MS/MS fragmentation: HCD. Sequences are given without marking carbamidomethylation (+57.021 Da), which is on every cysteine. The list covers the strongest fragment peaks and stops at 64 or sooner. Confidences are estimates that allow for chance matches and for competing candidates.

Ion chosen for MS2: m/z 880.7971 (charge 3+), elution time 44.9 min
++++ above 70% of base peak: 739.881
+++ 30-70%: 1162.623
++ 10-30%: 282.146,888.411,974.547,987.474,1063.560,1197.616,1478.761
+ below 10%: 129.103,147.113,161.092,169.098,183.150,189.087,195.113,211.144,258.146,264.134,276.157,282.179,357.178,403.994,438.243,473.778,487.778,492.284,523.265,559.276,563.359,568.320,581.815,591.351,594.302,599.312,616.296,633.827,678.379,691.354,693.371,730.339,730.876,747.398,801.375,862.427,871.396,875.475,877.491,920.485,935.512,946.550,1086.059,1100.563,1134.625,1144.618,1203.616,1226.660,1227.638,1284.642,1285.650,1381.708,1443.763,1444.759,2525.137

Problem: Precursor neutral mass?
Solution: 2639.369 Da, found by subtracting 1.00728 from the m/z and multiplying the difference by 3.

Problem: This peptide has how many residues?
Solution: Length: 27 residues.

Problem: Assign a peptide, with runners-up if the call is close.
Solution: TSPALGLASHQVPPSPLVSANGPGEEK
Confidence: 99%

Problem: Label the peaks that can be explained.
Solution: 129.103 is y1-H2O | 147.113 is y1 | 161.092 is a2 | 169.098 is internal PA | 183.150 is internal PL-CO | 189.087 is b2 | 195.113 is internal PP | 211.144 is internal PL | 258.146 is a3 | 264.134 is internal PPS-H2O | 276.157 is y2 | 282.146 is internal PPS | 357.178 is b4 | 492.284 is internal PPSPL | 559.276 is y5 | 581.815 is b12(2+) | 591.351 is internal PPSPLV | 599.312 is y12(2+) | 616.296 is y6 | 633.827 is y13-H2O(2+) | 691.354 is y14(2+) | 730.339 is y7 | 730.876 is y15-H2O(2+) | 739.881 is y15(2+) | 801.375 is y8 | 888.411 is y9 | 987.474 is y10 | 1063.560 is b11 | 1086.059 is y22(2+) | 1100.563 is y11 | 1134.625 is a12 | 1144.618 is b12-H2O | 1162.623 is b12 | 1197.616 is y12 | 1226.660 is y25(2+) | 1284.642 is y13 | 1381.708 is y14 | 1443.763 is b15 | 1444.759 is b15 iso1 | 1478.761 is y15

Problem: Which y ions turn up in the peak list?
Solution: y1, y2, y5, y6, y7, y8, y9, y10, y11, y12, y13, y14, y15, y22 and y25.

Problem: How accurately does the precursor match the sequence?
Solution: Since the calculated m/z is 880.7924, the error works out to +5.3 ppm.

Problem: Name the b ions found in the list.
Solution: b2, b4, b11, b12 and b15.